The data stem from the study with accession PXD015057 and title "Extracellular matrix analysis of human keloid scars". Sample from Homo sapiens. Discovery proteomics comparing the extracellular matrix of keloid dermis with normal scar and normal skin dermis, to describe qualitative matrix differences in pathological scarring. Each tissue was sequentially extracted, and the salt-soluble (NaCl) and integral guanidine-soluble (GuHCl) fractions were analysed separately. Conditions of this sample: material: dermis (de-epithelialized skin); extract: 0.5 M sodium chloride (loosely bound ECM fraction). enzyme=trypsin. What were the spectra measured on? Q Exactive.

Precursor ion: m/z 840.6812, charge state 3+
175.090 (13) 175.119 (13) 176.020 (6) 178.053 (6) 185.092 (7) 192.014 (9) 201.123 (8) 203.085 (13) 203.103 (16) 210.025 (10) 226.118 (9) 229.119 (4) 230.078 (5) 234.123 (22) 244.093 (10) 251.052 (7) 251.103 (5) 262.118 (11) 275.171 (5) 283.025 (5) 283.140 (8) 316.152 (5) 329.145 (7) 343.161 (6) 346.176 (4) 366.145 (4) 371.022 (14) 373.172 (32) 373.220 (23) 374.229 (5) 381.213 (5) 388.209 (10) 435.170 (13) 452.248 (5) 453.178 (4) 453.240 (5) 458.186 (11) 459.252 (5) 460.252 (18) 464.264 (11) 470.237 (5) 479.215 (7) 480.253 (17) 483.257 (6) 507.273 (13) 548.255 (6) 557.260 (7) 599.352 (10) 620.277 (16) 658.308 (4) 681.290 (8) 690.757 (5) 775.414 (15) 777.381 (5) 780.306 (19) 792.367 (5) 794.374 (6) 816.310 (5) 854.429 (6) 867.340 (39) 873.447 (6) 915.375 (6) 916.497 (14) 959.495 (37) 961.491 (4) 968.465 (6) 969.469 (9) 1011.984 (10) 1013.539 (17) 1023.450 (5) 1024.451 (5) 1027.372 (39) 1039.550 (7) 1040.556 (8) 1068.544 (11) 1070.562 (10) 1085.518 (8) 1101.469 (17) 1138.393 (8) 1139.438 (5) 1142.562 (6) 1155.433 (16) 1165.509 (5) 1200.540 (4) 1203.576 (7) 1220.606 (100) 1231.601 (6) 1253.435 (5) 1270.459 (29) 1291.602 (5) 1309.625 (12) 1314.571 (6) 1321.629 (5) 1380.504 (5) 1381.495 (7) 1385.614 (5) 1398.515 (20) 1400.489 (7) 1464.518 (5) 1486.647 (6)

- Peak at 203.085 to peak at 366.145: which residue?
  gap=163.060; residue=tyrosine (Y); residue mass=163.063

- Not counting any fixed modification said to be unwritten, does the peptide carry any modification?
  Yes, carbamidomethylation on C14, carbamidomethylation on C16 and carbamidomethylation on C17.

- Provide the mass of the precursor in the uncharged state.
  It is 2519.022 Da, since (m/z − 1.00728) × 3 gives that value.

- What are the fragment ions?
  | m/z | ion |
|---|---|
| 175.119 | y1 +R |
| 373.220 | y3 +PT |
| 460.252 | y4 +S |
| 620.277 | y5 +C(cam) |
| 780.306 | y6 +C(cam) |
| 867.340 | y7 +S |
| 1027.372 | y8 +C(cam) |
| 1155.433 | y9 +Q |
| 1270.459 | y10 +D |
| 1398.515 | y11 +Q |
| 203.085 | b2 +AM |
| 366.145 | b3 +Y |
| 453.178 | b4 +S |
| 681.290 | b6 +ID |
| 794.374 | b7 +I |
| 1023.450 | b9 +ND |
| 1138.393 | y9-NH3 |
| 1253.435 | y10-NH3 |
| 1380.504 | y11-H2O |
| 1381.495 | y11-NH3 |
| 690.757 | y11-H2O++ |
| 435.170 | b4-H2O |
| 548.255 | b5-H2O |
| 175.090 | a2 |
| 316.152 | internal SID |
| 329.145 | internal NDV |
| 343.161 | internal DIN |
| 458.186 | internal DIND |
| 479.215 | internal YSID |
| 1024.451 | b9 iso1 |

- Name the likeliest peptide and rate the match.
  AMYSIDINDVQDQC(cam)SC(cam)C(cam)SPTR
Certainty: 0.99

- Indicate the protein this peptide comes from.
  von Willebrand factor (VWF, P04275), residues 2758 to 2778.

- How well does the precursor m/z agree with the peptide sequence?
  Calc. m/z 840.6801, error +1.3 ppm.

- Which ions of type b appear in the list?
  b2, b3, b4, b6, b7 and b9.